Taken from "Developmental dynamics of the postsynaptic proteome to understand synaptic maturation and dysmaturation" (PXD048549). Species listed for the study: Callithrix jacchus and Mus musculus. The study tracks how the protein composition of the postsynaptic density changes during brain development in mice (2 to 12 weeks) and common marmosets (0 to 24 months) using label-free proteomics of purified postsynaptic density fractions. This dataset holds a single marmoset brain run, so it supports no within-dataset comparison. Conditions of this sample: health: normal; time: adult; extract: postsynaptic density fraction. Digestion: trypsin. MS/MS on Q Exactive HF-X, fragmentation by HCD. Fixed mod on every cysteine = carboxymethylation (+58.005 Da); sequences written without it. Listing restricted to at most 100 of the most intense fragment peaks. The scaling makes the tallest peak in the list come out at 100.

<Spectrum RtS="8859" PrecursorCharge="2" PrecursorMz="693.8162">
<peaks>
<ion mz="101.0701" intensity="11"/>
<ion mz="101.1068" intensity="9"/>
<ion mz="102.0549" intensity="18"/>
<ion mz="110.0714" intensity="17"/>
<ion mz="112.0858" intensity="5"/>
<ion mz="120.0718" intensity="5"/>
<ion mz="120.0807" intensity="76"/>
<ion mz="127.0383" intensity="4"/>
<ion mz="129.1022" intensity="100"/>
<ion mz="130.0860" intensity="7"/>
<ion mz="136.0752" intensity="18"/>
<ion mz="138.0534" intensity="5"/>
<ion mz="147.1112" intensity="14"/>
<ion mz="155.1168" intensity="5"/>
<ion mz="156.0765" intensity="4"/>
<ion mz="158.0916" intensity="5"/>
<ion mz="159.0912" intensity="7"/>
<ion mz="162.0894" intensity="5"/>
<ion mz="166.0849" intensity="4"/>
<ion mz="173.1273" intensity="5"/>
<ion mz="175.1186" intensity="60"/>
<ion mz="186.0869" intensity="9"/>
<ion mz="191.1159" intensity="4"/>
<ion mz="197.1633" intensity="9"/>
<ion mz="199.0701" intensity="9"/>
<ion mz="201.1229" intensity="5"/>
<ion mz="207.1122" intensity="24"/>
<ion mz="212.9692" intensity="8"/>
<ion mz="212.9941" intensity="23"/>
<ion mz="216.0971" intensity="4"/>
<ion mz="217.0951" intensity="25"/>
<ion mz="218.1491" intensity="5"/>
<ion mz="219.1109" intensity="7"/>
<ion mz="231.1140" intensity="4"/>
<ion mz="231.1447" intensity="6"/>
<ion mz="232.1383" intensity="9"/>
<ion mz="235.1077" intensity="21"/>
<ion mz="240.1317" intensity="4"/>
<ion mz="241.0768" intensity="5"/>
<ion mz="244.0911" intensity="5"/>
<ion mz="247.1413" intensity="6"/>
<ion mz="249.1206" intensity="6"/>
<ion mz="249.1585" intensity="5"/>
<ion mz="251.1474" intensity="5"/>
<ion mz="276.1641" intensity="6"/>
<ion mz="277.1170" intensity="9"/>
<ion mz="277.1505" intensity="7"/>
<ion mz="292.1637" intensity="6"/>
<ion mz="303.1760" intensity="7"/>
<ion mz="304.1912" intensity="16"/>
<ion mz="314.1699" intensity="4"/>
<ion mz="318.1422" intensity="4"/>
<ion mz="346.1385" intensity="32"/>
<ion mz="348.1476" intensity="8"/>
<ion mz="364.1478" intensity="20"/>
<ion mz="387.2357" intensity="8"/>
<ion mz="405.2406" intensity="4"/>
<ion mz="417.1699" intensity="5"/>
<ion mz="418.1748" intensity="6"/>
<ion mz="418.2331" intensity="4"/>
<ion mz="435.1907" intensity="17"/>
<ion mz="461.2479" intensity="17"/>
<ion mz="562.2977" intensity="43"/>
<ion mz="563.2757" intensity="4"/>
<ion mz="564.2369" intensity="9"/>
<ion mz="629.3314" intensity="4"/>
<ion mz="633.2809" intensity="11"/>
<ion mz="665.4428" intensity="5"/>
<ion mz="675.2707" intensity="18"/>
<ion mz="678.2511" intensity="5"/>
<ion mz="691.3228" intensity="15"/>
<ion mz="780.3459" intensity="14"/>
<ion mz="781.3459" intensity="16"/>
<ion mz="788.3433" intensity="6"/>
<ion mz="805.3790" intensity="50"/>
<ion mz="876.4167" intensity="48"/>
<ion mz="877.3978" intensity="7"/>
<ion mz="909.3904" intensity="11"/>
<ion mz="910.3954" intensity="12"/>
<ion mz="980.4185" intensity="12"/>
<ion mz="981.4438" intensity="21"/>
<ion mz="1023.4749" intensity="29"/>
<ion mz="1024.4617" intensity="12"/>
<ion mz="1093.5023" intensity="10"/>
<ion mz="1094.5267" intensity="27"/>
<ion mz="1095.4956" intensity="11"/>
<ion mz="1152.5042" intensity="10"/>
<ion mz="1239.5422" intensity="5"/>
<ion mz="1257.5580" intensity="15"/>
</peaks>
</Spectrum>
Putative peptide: FSEFANETGTAGR
Est. probability: 0.99
PTMs: none
Mass error: -2.4 ppm
Matched intensity: 46%
Cleavages seen: 10 of 12
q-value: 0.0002
Order not fixed by the main ion series: N6-E7, G9-T10
Fragment ions: 120.08 imm. F | 175.12 y1 | 805.38 y8 | 876.42 y9 | 562.30 y6 | 346.14 b3-H2O | 1023.47 y10 | 217.10 b2-H2O | 207.11 a2 | 235.11 b2 | 364.15 b3 | 102.05 imm. E | 461.25 y5 | 186.09 int AN | 232.14 y2 | 564.24 b5-H2O | 277.12 int EF | 219.11 int FA | 303.18 y3 | 249.12 int EF-CO | 788.34 y8-NH3 | 112.09 imm. R-NH3 | 244.09 int NE | 1239.54 y12 | 158.09 y1-NH3 | 216.10 int NE-CO | 191.12 int FA-CO